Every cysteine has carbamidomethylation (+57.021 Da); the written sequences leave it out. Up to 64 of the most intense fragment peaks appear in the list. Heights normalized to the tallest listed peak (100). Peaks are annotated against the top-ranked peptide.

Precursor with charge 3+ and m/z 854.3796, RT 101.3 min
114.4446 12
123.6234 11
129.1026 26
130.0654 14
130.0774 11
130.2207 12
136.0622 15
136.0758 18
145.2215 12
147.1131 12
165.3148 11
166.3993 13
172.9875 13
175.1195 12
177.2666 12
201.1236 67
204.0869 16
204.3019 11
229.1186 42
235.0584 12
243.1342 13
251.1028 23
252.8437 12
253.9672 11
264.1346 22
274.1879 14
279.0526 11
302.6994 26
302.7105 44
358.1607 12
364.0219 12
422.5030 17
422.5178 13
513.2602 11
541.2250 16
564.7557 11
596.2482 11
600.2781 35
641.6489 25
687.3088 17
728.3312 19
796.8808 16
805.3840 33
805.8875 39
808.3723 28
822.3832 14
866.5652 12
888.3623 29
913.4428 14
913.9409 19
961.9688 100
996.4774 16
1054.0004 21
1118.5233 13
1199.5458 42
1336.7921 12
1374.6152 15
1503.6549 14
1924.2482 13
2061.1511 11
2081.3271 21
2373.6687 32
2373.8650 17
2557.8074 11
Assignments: 175.1195 y1 +R, 728.3312 y6, 888.3623 y7 +C, 1199.5458 y10 +PTL, 600.2781 y10²⁺, 687.3088 y12²⁺ +SS, 808.3723 y14²⁺ +IE, 913.4428 y16²⁺ +PL, 961.9688 y17²⁺ +P, 229.1186 b2 +DL, 358.1607 b3 +E, 996.4774 y18-H3PO4²⁺, 541.2250 b5-H3PO4, 201.1236 a2, 913.9409 y16²⁺ isotope
Likeliest peptide: DLENS(ph)PPLIESSPTLCSEEHAR [0.99]
Intensity explained: 37% | Source protein: PH domain leucine-rich repeat-containing protein phosphatase 2 (PHLPP2, Q6ZVD8) | Residues: 1178-1199 | Organism: Homo sapiens | Order taken from the database: D1-L2, N4-S5, P7-L8, I9-E10, P13-L15, S17-A21

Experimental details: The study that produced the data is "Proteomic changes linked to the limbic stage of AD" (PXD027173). The sample was taken from Homo sapiens. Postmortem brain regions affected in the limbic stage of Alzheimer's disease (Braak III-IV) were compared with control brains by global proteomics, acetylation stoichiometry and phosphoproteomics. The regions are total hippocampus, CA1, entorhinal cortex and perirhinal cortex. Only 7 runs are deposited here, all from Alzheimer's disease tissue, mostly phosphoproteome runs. Sample details: material: brain tissue, hippocampal formation; clinical group: Alzheimer's disease (Braak stage III-IV); extract: Fe(III)-IMAC phosphopeptide enrichment. Proteolysis: trypsin. Precursors were fragmented using HCD; instrument: Q Exactive HF.